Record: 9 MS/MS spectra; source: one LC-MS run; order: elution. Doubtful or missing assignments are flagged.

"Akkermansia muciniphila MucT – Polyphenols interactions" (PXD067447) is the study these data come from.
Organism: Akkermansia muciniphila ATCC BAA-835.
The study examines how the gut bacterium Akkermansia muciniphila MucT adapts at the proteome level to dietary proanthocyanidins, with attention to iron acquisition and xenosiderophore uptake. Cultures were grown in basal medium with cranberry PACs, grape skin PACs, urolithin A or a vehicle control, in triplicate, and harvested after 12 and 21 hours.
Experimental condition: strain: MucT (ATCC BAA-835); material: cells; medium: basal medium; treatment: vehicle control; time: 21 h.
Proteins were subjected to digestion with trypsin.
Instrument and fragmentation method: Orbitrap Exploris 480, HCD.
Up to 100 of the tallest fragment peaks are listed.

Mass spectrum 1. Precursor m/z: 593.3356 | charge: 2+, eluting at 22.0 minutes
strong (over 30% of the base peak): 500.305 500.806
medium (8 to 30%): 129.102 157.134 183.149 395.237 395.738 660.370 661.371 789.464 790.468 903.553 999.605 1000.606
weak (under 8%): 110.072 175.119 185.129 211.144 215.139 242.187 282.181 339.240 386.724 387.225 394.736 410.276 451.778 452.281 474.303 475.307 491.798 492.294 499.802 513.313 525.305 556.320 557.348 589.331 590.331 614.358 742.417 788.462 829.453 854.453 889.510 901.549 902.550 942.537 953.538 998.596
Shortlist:
#1 EILSQTPQIR isolated at M+1: very likely
Monoisotopic mass: 1183.6561 Da
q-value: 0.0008
Species: Akkermansia muciniphila
Precursor neutral mass: 1184.657 Da (M+1 peak)
Residues the ladder does not order: E1-I2, P7-I9
Assigned peaks: y1 175.119 | y7 829.453 | a2 215.139 | y8 942.537 | y6 742.417 | y4 513.313 | y5 614.358

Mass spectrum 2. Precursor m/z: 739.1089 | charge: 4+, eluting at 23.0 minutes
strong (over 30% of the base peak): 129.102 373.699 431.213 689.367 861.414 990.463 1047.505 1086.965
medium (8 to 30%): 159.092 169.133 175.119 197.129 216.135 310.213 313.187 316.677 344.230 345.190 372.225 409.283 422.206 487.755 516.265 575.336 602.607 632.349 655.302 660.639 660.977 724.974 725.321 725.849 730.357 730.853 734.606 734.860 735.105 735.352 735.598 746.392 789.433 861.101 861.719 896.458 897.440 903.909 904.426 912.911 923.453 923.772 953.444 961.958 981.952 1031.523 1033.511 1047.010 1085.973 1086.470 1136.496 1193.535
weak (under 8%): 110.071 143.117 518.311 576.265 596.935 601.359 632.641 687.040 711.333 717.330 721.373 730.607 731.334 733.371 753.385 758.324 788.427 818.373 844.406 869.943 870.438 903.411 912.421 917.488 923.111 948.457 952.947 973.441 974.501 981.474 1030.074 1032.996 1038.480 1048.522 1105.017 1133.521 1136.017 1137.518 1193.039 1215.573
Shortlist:
#1 WGGSEKGHVNYPHWSTVGLN[Deamidated]GGGGGTGKR: very likely
Monoisotopic mass: 2952.4016 Da
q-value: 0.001
Species: Akkermansia muciniphila
Precursor neutral mass: 2952.406 Da
Residues the ladder does not order: G2-Y11, P12-W14, S15-T16, G25-K28
Assigned peaks: y10 861.414 | y10 2+ 431.213 | b18 2+ 990.463 | y8 689.367 | b19 2+ isotope 1047.505 | y9 2+ 373.699 | prec-NH3 4+ isotope 735.105 | y9 746.392 | prec-NH3 4+ 2nd isotope 735.352 | y8 2+ 345.190 | W immonium 159.092 | b18 3+ isotope 660.977 | prec-NH3 4+ 734.860 | b19 2+ 1047.010 | y7 632.349 | y28 3+ isotope 923.453 | b18-NH3 2+ 981.952 | y12 1031.523 | y7 2+ 316.677 | y1 175.119 | y11 2+ 487.755 | prec-NH3 4+ 3rd isotope 735.598 | y6 575.336 | y12 2+ 516.265 | b16-NH3 2+ 903.909 | b17 2+ 961.958 | b18 3+ 660.639 | b17-NH3 2+ 953.444 | prec-H2O 4+ 734.606 | y10-H2O 2+ 422.206 | b16-H2O 2+ 903.411 | y18 2+ isotope 870.438 | y5 518.311 | b19-NH3 2+ 1038.480 | y28 3+ 923.111 | b17-H2O 2+ 952.947 | H immonium 110.071 | b16 2+ 912.421 | b14 2+ 818.373 | b11 1215.573 | y18 2+ 869.943 | b18-H2O 2+ 981.474 | y10-NH3 844.406 | y11 974.501

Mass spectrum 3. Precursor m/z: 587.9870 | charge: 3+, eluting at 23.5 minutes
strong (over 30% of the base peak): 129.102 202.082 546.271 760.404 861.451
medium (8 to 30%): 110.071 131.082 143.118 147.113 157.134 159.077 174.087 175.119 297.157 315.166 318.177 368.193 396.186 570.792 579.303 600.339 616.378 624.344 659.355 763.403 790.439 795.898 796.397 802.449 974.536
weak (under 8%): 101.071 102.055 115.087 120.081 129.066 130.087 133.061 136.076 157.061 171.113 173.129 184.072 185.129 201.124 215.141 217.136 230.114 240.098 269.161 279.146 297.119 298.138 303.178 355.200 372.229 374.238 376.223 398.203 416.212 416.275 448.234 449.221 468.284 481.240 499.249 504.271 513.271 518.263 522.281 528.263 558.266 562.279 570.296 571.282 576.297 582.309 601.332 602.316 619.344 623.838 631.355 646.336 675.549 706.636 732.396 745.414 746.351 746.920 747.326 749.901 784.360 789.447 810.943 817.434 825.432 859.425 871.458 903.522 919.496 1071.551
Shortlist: unknown
Precursor neutral mass: 1760.939 Da

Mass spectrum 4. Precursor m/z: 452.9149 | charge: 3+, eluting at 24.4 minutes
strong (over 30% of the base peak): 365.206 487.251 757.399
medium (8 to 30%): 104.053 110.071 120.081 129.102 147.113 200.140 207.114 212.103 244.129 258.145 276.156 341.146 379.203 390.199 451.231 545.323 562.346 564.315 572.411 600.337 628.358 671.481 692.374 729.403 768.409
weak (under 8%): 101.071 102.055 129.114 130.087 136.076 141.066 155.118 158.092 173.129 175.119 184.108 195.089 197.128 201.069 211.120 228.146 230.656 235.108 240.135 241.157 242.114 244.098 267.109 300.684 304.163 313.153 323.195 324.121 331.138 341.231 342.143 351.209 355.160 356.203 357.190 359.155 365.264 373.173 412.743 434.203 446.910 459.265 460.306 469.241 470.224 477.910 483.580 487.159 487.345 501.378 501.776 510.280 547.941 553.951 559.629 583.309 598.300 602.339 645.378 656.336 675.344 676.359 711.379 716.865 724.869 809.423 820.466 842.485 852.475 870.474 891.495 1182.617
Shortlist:
#1 ARLFGT[Dehydrated]EIPNEK: toss-up
#2 ARLFGTE[Dehydrated]IPNEK: toss-up
Too few site-determining ions to place the modification firmly.
Species: Akkermansia muciniphila
Precursor neutral mass: 1355.723 Da
Assigned peaks for the leading candidate: y4 487.251 | b7 757.399 | y1-H2O 129.102 | y4 2+ 244.129 | a7 729.403 | int. PNE 341.146 | y3 390.199 | b7 2+ 379.203 | int. PN 212.103 | F immonium 120.081 | b5 545.323 | y2 276.156 | y5 600.337 | y1 147.113 | y2-H2O 258.145 | b6 628.358 | y4-NH3 470.224 | y3-NH3 373.173 | prec-H2O 3+ 446.910 | b3 341.231 | y4-H2O 469.241 | E immonium 102.055 | b2 228.146 | y1-NH3 130.087 | b8-H2O 852.475 | int. PN-CO 184.108 | b2-NH3 211.120 | R immonium 129.114 | y5-NH3 583.309 | int. GT[Dehydrated] 141.066

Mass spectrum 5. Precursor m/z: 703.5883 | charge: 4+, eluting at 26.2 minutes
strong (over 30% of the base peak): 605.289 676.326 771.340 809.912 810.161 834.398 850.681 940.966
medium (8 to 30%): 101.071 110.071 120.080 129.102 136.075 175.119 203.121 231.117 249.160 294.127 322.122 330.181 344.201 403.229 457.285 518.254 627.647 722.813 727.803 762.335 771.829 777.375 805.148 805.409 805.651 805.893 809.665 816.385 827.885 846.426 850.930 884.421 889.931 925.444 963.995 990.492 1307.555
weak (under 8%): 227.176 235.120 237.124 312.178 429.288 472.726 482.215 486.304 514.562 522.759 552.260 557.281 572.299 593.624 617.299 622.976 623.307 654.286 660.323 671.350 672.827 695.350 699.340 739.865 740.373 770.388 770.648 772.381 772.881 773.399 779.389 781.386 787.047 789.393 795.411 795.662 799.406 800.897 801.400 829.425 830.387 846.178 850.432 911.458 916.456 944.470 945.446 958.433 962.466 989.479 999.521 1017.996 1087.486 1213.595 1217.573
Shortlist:
#1 FC[Propionamide]LPNSHVMIHQVSGGAQGTASDVER: likely
Precursor neutral mass: 2810.324 Da
Assigned peaks: y5 605.289 | y8 834.398 | y6 676.326 | int. VMI 344.201 | b17 2+ 925.444 | F immonium 120.080 | b2 322.122 | a2 294.127 | y7 777.375 | b16 2+ 889.931 | y3 403.229 | y4 518.254 | Q immonium 101.071 | y8-H2O 816.385 | y1 175.119 | H immonium 110.071 | b18 2+ 989.479 | b16 3+ 593.624 | y9-H2O 2+ 472.726 | y24 4+ 623.307 | b13 2+ 789.393 | b12 2+ isotope 740.373 | y9 962.466 | b17 3+ 617.299 | b19 2+ 1017.996 | y9-NH3 945.446 | b12 2+ 739.865 | b17-H2O 2+ 916.456 | b10 1213.595 | prec-NH3 4+ 699.340

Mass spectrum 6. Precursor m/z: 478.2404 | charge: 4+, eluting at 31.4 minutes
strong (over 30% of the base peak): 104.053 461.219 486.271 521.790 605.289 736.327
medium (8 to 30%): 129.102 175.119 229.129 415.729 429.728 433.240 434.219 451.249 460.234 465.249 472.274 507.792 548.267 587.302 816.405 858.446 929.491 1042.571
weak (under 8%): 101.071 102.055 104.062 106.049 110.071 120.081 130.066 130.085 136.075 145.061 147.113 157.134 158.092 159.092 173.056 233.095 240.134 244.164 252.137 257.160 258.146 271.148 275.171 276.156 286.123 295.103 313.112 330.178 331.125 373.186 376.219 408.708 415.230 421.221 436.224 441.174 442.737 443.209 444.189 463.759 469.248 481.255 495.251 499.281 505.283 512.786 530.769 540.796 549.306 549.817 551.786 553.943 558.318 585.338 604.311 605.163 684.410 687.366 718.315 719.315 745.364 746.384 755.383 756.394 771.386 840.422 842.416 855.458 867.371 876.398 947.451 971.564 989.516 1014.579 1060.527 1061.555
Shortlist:
#1 KARMEELLAMMGDGTQK isolated at M+1: near certain
Monoisotopic mass: 1907.9267 Da
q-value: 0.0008
Species: Akkermansia muciniphila
Precursor neutral mass: 1908.932 Da (M+1 peak)
Residues the ladder does not order: K1-E6
Assigned peaks: M immonium 104.053 | y6 605.289 | b9 2+ 521.790 | b8 2+ 486.271 | y7 736.327 | b7 2+ 429.728 | y1-H2O 129.102 | y4 433.240 | b9 1042.571 | b7 858.446 | y5 548.267 | y2 275.171 | b6 745.364 | y1 147.113 | y4-H2O 415.230 | y2-NH3 258.146 | y2-H2O 257.160 | Q immonium 101.071 | b9-H2O 2+ 512.786 | y8 867.371 | y7-H2O isotope 719.315 | b6 2+ 373.186 | E immonium 102.055 | y7-H2O 718.315 | a9 1014.579 | y1-NH3 130.085 | int. GDGT 331.125 | int. GD-CO 145.061 | y3 376.219 | int. GD 173.056

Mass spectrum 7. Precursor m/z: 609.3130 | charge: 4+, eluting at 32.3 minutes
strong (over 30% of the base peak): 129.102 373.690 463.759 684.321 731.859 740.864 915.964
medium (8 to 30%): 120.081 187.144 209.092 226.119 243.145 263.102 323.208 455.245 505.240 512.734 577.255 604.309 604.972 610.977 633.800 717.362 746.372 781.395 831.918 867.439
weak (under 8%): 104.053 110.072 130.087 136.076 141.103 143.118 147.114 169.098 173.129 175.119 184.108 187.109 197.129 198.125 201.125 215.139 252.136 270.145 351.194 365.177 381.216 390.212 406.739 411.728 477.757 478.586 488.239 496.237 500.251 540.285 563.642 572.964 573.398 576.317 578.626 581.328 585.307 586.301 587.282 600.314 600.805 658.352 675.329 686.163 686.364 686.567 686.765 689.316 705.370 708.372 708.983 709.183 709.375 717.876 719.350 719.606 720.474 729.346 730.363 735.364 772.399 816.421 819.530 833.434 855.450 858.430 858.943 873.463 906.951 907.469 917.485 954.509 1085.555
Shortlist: not identified
Precursor neutral mass: 2433.223 Da

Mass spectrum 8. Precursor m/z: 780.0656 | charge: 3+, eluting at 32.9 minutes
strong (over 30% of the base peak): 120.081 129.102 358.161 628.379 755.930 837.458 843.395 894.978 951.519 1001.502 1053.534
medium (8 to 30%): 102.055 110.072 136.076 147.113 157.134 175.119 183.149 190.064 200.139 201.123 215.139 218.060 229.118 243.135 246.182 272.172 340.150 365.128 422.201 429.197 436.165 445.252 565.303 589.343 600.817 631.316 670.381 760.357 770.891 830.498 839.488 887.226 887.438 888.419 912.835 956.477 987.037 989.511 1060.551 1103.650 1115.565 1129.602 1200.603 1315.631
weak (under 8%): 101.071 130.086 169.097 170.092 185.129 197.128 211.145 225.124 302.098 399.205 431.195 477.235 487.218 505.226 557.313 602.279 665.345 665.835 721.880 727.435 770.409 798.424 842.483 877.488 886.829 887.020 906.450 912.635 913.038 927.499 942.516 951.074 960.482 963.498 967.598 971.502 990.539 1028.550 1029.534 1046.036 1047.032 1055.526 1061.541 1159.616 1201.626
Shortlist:
#1 NCFALDYPAFDIKHLGQKTR isolated at M+1: near certain
Monoisotopic mass: 2336.1736 Da
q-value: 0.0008
Species: Akkermansia muciniphila
Precursor neutral mass: 2337.175 Da (M+1 peak)
Residues the ladder does not order: N1-C2, P8-K13, H14-L15, G16-T19
Assigned peaks: F immonium 120.081 | y13 2+ 755.930 | y14 2+ 837.458 | y16 2+ 951.519 | y15 2+ 894.978 | y17 2+ 987.037 | b3 365.128 | y1 175.119 | y7 839.488 | b2 218.060 | b4 436.165 | Y immonium 136.076 | a2 190.064 | y5 589.343 | H immonium 110.072 | Q immonium 101.071 | y16-H2O 2+ 942.516 | int. PAFD 431.195

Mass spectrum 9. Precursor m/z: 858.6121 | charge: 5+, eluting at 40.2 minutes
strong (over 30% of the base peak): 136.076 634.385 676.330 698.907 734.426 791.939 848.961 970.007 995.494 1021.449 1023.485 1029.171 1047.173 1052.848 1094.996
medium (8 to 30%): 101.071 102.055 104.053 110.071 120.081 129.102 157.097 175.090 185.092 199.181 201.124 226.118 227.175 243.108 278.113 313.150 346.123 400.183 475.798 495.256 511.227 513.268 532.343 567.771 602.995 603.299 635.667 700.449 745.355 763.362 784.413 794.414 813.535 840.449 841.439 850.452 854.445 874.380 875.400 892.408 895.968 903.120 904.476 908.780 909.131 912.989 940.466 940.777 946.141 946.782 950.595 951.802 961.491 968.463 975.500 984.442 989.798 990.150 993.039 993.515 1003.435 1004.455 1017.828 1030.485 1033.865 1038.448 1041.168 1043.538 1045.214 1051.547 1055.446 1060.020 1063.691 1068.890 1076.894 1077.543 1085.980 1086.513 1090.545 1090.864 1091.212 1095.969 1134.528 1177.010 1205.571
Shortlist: no peptide assigned
Precursor neutral mass: 4288.024 Da